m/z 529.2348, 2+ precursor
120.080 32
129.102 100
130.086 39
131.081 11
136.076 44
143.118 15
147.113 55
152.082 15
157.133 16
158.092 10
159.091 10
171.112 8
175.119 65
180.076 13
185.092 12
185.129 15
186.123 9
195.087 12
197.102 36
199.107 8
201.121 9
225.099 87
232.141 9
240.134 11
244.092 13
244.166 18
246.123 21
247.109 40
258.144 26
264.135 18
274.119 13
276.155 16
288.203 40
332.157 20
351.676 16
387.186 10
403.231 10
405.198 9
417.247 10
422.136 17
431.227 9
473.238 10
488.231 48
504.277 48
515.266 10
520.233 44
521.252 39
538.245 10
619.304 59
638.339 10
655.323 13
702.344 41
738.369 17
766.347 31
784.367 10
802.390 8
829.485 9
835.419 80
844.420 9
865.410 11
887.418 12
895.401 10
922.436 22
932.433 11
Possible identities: {"QYM(+15.99)DSEIR": 0.99}
Modifications: oxidation on M3
Calculated mass: 1056.4546 Da
Mass error: +0.4 ppm
Matched intensity: 30%
Peak assignments: 175.12 y(1), 619.30 y(5), 504.28 y(4), 520.23 prec-H2O^2, 136.08 imm Y, 702.34 y(6)-CH4SO, 288.20 y(2), 766.35 y(6), 264.14 a(2), 422.14 b(3)-NH3, 274.12 b(2)-H2O, 865.41 y(7)-CH4SO, 158.09 y(1)-NH3, 417.25 y(3)

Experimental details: The sample analysed here came from Arabidopsis thaliana. Digestion: trypsin. Run on Orbitrap Exploris 480, fragmented with HCD.